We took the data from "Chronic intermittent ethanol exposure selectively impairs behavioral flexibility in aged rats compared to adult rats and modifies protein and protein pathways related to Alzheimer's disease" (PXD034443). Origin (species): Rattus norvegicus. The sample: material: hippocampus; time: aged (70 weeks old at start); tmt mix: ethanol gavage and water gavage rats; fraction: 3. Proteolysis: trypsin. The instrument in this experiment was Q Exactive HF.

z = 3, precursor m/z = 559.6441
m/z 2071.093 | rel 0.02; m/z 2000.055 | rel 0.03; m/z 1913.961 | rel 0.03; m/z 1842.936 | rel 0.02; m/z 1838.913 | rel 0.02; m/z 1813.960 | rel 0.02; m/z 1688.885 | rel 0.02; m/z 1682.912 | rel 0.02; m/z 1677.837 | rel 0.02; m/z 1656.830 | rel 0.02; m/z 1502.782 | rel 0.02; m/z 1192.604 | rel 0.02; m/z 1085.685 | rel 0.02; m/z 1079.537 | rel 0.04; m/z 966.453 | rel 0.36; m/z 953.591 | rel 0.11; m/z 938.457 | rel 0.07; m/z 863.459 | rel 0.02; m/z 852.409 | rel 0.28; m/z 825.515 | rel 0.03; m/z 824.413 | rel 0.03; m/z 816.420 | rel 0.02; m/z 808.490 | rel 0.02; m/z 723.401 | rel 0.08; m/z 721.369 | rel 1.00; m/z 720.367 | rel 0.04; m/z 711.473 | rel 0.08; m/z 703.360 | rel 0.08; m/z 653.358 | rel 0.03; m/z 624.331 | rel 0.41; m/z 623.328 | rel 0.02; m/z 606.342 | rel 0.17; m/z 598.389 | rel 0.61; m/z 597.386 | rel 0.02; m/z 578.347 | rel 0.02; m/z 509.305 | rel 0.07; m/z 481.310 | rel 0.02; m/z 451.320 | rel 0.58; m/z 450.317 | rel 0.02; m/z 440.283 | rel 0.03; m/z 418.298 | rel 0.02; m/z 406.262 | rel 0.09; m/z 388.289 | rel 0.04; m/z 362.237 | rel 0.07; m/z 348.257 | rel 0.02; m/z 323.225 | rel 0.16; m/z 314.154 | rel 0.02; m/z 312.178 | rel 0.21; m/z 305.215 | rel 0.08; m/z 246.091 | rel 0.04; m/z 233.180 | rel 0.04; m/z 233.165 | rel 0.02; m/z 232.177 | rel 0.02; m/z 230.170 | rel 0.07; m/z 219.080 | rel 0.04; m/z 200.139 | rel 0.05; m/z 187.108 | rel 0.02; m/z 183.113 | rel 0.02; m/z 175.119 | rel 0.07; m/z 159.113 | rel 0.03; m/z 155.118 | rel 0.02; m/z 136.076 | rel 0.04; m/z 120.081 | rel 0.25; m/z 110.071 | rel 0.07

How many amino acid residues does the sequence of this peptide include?
9 residues in total.

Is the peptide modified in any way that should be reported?
Yes. Mods: a TMTpro tag on the N-terminus and a TMTpro tag on K9.

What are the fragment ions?
mz,ion
451.320,y1 +K(+304.21)
598.389,y2 +F
711.473,y3 +L
825.515,y4 +N
406.262,b1 +(+304.21)-T
606.342,b3 +AE
721.369,b4 +D
852.409,b5 +M
966.453,b6 +N
1079.537,b7 +L
808.490,y4-NH3
703.360,b4-H2O
578.347,a3
824.413,a5
938.457,a6
246.091,internal-MN
120.081,F immonium
305.215,tag ion

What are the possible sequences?
(+304.21)-TAEDMNLFK(+304.21), 0.99

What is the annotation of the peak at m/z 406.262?
That's b1 at m/z 406.262, in other words the first residue (T), charge 1+.

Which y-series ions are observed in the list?
y1, y2, y3 and y4.

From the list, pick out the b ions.
b1, b3, b4, b5, b6 and b7.

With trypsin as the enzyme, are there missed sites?
The peptide contains none.